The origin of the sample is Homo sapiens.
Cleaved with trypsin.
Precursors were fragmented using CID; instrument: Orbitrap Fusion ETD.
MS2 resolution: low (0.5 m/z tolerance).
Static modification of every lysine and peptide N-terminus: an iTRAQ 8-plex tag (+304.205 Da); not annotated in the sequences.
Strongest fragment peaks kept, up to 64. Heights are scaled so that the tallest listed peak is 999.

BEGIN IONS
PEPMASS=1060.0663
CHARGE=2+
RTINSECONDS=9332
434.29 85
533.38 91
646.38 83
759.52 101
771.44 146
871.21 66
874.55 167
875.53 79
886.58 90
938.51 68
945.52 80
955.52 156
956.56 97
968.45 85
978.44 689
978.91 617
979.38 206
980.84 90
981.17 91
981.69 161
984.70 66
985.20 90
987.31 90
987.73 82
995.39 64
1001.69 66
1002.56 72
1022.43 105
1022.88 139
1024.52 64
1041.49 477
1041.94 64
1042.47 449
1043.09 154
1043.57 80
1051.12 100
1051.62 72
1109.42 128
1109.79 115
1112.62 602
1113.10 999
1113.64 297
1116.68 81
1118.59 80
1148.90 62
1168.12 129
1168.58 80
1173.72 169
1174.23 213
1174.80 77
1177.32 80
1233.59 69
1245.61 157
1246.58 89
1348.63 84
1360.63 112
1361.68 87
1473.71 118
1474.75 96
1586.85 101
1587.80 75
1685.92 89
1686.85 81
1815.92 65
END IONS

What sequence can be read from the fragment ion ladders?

The 2+ precursor ion, m/z 1060.0663, has neutral mass 2118.118 Da.

y-ion ladder, read starting at the C-terminus, from H2O plus a proton (19.018):
y ion 771.44: +752.42 = residues left unassigned
y ion 886.58: +115.14 = D
y ion 1001.69: +115.11 = D
y ion 1116.68: +114.99 = D
y ion 1245.61: +128.93 = E
y ion 1360.63: +115.02 = D
y ion 1473.71: +113.08 = L/I
y ion 1586.85: +113.14 = L/I
y ion 1685.92: +99.07 = V
Final y -> MH+: 433.21 = E with the terminal +304.21

b ions: N-terminus first, starting mass one proton (1.007):
b1 434.29: +433.28 = E with the terminal +304.21
b2 533.38: +99.09 = V
b3 646.38: +113.00 = L/I
b4 759.52: +113.14 = L/I
b5 874.55: +115.03 = D
b7 1118.59: +244.04 = a mass that would fit D + E, or F + P, or L/I + M, or M(+15.99) + P
b8 1233.59: +115.00 = D
b9 1348.63: +115.04 = D
The last b ion falls 752.48 short of MH+ minus water, which corresponds to residues left unassigned

Result: EVLLDEDDD[752.42 Da], incomplete where a mass is shown. L = Leu or Ile.

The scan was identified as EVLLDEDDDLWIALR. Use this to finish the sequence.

Gap 752.42 -> LWIALR (752.470)
Calculated mass 2118.115 Da; observed 2118.118 Da.

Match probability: 99%
Fragment matches: 434.29 b1+; 533.38 b2+; 646.38 b3+; 759.52 b4+; 771.44 y6+; 874.55 b5+; 875.53 b5+ isotope; 886.58 y7+; 1001.69 y8+; 1051.12 precursor-H2O++; 1116.68 y9+; 1118.59 b7+; 1233.59 b8+; 1245.61 y10+; 1246.58 y10+ isotope; 1348.63 b9+; 1360.63 y11+; 1361.68 y11+ isotope; 1473.71 y12+; 1474.75 y12+ isotope; 1586.85 y13+; 1587.80 y13+ isotope; 1685.92 y14+; 1686.85 y14+ isotope